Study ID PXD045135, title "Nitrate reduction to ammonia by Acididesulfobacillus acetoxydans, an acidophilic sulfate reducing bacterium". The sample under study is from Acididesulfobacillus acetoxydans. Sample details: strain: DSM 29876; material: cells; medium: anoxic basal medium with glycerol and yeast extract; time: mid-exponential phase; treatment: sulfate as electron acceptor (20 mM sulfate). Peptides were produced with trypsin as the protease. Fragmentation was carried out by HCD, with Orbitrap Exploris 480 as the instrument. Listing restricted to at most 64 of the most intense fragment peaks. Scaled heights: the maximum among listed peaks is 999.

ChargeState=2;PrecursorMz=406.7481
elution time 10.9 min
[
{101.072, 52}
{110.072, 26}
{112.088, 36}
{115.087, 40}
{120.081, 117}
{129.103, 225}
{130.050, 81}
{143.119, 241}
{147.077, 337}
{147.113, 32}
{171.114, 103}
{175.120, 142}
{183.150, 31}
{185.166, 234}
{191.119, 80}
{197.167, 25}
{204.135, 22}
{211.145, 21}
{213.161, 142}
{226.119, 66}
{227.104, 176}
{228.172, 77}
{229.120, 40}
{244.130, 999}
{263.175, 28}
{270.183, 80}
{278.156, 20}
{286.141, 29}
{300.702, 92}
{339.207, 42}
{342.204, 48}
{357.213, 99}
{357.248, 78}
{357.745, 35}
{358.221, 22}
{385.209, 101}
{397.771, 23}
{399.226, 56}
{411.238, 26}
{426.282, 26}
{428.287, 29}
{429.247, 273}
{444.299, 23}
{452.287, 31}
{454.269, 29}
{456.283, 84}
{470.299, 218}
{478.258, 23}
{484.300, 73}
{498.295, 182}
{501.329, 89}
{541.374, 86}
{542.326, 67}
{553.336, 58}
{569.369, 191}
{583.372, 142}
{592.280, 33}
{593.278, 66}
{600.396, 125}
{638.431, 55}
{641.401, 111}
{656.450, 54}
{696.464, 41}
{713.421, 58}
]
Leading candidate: VKEVLPQ [secure, 99%]
Mods: none; Formula: C37H65N9O11
Fragment matches:
[
{101.072, 52} "Imm-Q"
{110.072, 26} "?"
{112.088, 36} "?"
{115.087, 40} "?"
{120.081, 117} "?"
{129.103, 225} "?"
{130.050, 81} "y1-NH3"
{143.119, 241} "?"
{147.077, 337} "y1"
{147.113, 32} "?"
{171.114, 103} "?"
{175.120, 142} "?"
{183.150, 31} "?"
{185.166, 234} "?"
{191.119, 80} "?"
{197.167, 25} "?"
{204.135, 22} "?"
{211.145, 21} "b2-NH3"
{213.161, 142} "?"
{226.119, 66} "y2-H2O"
{227.104, 176} "y2-NH3"
{228.172, 77} "b2"
{229.120, 40} "?"
{244.130, 999} "y2"
{263.175, 28} "?"
{270.183, 80} "?"
{278.156, 20} "?"
{286.141, 29} "?"
{300.702, 92} "?"
{339.207, 42} "b3-H2O"
{342.204, 48} "EVL internal"
{357.213, 99} "b3"
{357.248, 78} "?"
{357.745, 35} "?"
{358.221, 22} "?"
{385.209, 101} "?"
{397.771, 23} "?"
{399.226, 56} "?"
{411.238, 26} "?"
{426.282, 26} "?"
{428.287, 29} "a4"
{429.247, 273} "?"
{444.299, 23} "?"
{452.287, 31} "?"
{454.269, 29} "?"
{456.283, 84} "b4"
{470.299, 218} "KEVL internal"
{478.258, 23} "?"
{484.300, 73} "?"
{498.295, 182} "?"
{501.329, 89} "?"
{541.374, 86} "a5"
{542.326, 67} "?"
{553.336, 58} "?"
{569.369, 191} "b5"
{583.372, 142} "?"
{592.280, 33} "?"
{593.278, 66} "?"
{600.396, 125} "?"
{638.431, 55} "?"
{641.401, 111} "?"
{656.450, 54} "?"
{696.464, 41} "?"
{713.421, 58} "y6"
]